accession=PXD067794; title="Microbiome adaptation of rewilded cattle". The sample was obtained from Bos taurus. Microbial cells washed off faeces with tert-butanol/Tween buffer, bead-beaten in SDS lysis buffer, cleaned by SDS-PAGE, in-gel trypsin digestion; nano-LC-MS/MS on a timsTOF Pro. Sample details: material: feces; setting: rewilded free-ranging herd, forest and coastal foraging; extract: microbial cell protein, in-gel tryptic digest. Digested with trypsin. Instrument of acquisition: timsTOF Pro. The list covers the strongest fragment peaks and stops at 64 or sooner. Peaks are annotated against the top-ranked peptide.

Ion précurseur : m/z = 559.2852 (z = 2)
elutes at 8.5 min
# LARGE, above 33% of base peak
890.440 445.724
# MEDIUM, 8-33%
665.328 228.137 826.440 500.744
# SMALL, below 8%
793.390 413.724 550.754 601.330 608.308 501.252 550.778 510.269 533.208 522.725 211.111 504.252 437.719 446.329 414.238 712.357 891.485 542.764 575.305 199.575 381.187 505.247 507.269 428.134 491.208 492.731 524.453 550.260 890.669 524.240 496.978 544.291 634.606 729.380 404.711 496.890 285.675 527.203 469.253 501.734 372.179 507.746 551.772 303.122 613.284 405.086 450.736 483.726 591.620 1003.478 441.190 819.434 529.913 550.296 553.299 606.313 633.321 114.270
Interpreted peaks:
- y8, 890.440
- y8^2, 445.724
- y6, 665.328
- b2, 228.137
- y8-CH4SO, 826.440
- y9-H2O^2, 500.744
- y7, 793.390
- y8-CH4SO^2, 413.724
- y6-CH4SO, 601.330
- y5, 608.308
- parent-NH3^2, 550.778
- b5, 510.269
- b2-NH3, 211.111
- y3, 381.187
Leading candidate: VQPQGNIM[Oxidation]SK
Estimated confidence: strong, 90%
Mods: oxidation on M8; Elemental formula: C46H80N14O16S; Theoretical neutral mass: 1116.5597 Da; Bonds covered: 5 of 9; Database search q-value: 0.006; Neutral mass: 1116.556 Da; Order not fixed by the main ion series: V1-Q2, N6-I7, M8-K10